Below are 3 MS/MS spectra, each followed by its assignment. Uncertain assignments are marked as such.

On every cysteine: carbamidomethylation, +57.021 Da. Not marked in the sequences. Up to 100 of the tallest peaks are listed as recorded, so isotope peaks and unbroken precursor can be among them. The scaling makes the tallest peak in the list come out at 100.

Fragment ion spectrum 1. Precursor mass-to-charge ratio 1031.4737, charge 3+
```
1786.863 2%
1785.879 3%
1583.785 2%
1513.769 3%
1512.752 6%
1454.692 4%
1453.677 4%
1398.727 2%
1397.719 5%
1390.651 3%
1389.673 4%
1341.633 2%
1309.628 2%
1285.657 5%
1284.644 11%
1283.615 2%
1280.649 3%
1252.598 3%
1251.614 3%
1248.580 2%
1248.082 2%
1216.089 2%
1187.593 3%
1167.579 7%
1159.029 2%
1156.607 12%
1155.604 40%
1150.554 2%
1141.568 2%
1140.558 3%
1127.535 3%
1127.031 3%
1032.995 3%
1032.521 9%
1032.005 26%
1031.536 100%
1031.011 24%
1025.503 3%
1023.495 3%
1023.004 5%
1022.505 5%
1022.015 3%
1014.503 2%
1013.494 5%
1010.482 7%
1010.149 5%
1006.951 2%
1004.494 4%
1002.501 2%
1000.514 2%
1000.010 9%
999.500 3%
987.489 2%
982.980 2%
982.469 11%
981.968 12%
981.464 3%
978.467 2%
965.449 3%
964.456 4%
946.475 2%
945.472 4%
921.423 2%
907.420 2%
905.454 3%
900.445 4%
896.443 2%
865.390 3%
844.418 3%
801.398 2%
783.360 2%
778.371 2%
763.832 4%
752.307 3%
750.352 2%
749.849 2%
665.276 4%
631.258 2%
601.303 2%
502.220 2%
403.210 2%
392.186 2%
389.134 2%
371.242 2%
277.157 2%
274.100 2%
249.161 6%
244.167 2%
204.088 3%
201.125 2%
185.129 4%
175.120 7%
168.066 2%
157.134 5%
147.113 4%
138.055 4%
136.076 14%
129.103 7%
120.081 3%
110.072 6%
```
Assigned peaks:
ion	m/z
y1 +R	175.120
y3 +NN	403.210
y5 +M[Oxidation]D	665.276
y6 +S	752.307
y7 +L	865.390
y8 +V	964.456
y10 +SV	1150.554
y11 +T	1251.614
y13 +SD	1453.677
b13(2+)	763.832
b16(2+) +ISD	921.423
y13-CH4SO	1389.673
b18-NH3(2+)	1006.951
precursor-CH4SO(3+)	1010.149
H immonium	110.072
Y immonium	136.076
precursor-CH4SO(3+) isotope	1010.482
y13 isotope	1454.692
Peptide: TLYDAELSQMQSHISDTSVVLSM[Oxidation]DNNR, carrying a sodium ion in place of a proton (+21.982 Da) at an undetermined site
Confidence: 40%

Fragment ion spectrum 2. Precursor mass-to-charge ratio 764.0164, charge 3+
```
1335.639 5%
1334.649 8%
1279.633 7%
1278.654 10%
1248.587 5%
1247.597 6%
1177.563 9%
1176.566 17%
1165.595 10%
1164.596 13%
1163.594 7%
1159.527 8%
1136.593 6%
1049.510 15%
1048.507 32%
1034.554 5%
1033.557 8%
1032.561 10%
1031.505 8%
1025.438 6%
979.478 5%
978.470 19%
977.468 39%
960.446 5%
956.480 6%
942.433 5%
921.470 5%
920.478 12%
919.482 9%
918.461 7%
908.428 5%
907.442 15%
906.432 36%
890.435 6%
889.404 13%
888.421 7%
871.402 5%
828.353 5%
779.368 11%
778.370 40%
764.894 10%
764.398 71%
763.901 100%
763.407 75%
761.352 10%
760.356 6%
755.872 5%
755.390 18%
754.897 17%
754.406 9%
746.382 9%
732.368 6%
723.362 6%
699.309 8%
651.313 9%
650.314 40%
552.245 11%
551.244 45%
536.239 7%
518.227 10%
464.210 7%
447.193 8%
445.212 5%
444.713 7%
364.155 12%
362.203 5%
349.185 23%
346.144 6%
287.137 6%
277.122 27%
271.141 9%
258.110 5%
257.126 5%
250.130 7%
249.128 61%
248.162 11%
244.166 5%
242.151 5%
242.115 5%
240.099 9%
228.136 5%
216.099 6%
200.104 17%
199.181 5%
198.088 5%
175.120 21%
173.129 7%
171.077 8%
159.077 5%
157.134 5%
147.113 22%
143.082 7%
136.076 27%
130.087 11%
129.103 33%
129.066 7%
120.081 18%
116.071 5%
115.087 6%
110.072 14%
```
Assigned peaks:
ion	m/z
y1 +R	175.120
y3 +SS	349.185
y4 +D	464.210
y5 +S	551.244
y6 +V	650.314
y7 +Q	778.370
y8 +Q	906.432
y9 +A	977.468
y10 +A	1048.507
y11 +Q	1176.566
y12 +A	1247.597
y13 +S	1334.649
b2 +M[Dioxidation]L	277.122
b3 +S	364.155
b5 +TA	536.239
b6 +Y	699.309
b7 +E	828.353
y7-H2O	760.356
y7-NH3	761.352
y8-H2O	888.421
y8-NH3	889.404
y8-H2O(2+)	444.713
y9-NH3	960.446
y11-NH3	1159.527
b3-H2O	346.144
b4-H2O	447.193
b5-H2O	518.227
b9-H2O	1025.438
a2	249.128
internal AA-CO	115.087
internal AA	143.082
internal SA	159.077
internal QS-H2O	198.088
internal AQ	200.104
internal QS	216.099
internal QV	228.136
internal EQ-H2O	240.099
internal QQ	257.126
internal EQ	258.110
internal AQA	271.141
internal QSA	287.137
Y immonium	136.076
a2 isotope	250.130
y8-H2O(2+) isotope	445.212
y5 isotope	552.245
y6 isotope	651.313
y7 isotope	779.368
y8 isotope	907.442
y9 isotope	978.470
y9 2nd isotope	979.478
y10 isotope	1049.510
y11 isotope	1177.563
Peptide: M[Dioxidation]LSTAYEQSAQAAQQVSDSSR
Confidence: 85%

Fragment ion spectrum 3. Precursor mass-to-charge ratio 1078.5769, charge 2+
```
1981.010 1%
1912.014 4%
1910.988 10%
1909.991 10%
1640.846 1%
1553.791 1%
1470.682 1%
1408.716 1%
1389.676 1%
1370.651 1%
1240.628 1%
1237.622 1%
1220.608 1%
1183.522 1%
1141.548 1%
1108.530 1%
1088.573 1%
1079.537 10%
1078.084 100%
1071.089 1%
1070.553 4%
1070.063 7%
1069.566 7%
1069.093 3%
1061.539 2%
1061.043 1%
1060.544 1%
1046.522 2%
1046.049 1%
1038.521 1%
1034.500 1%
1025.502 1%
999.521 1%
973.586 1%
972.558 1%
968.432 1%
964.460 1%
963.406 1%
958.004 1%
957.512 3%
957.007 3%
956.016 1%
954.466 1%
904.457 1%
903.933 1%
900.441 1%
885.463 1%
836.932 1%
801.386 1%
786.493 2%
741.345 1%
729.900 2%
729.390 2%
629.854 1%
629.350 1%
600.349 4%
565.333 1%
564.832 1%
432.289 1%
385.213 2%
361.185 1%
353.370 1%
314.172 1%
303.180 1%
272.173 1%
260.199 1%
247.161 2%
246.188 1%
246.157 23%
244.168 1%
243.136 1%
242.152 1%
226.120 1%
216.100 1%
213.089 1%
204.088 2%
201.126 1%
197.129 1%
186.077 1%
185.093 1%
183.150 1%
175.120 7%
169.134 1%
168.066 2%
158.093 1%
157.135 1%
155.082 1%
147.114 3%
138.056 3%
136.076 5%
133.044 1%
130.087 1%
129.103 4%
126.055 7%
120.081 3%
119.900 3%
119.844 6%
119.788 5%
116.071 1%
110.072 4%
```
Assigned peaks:
ion	m/z
y1 +R	175.120
y2 +A	246.157
y3 +D	361.185
y7	786.493
y9 +GE	972.558
y10(2+) +R	564.832
y11(2+) +E	629.350
y13(2+) +AE	729.390
y18(2+)	957.007
b2 +LE	243.136
b3 +A	314.172
b4 +A	385.213
b12	1240.628
b15 +ELA	1553.791
b18 +LKD	1909.991
b19 +A	1981.010
y1-NH3	158.093
y15-NH3	1640.846
precursor-NH3(2+)	1069.566
precursor(2+)	1078.084
y2 isotope	247.161
y10(2+) isotope	565.333
y11(2+) isotope	629.854
y18(2+) isotope	957.512
precursor-NH3(2+) isotope	1070.063
b18 isotope	1910.988
Peptide: LEAAIAEAEERGELALKDAR as its M+1 isotope
Confidence: 99%

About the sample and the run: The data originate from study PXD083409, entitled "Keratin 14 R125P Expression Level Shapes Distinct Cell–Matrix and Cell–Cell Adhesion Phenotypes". The sample derives from Homo sapiens. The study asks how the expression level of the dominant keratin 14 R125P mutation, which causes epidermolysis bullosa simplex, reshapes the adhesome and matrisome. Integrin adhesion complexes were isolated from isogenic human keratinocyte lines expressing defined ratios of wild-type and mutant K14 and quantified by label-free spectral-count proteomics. enzyme=trypsin. MS instrument: Q Exactive HF.